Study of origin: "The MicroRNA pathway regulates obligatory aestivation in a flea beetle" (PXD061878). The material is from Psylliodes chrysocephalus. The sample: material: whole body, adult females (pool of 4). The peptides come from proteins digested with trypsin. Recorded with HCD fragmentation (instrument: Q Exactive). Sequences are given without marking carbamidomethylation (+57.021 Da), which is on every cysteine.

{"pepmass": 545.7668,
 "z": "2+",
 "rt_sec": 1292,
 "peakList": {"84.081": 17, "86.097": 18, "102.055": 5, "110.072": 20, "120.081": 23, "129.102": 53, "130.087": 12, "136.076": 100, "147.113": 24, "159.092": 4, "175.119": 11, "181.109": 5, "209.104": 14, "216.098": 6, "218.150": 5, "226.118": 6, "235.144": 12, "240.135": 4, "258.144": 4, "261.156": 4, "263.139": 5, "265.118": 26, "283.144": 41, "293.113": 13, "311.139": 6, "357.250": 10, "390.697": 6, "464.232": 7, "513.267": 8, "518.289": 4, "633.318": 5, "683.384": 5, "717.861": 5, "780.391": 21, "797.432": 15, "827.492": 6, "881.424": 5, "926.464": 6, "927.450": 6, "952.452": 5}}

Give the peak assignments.
147.11 y1, 261.16 y2, 518.29 y4, 633.32 y5, 780.39 y6, 390.70 y6^2+, 927.45 y7, 464.23 y7^2+, 311.14 b2, 129.10 y1-H2O, 130.09 y1-NH3, 283.14 a2, 240.14 KE-H2O internal, 258.14 KE internal, 84.08 K-NH3 immonium, 102.06 E immonium, 120.08 F immonium, 136.08 Y immonium

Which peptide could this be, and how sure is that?
YFFDKENK
Match confidence: near certain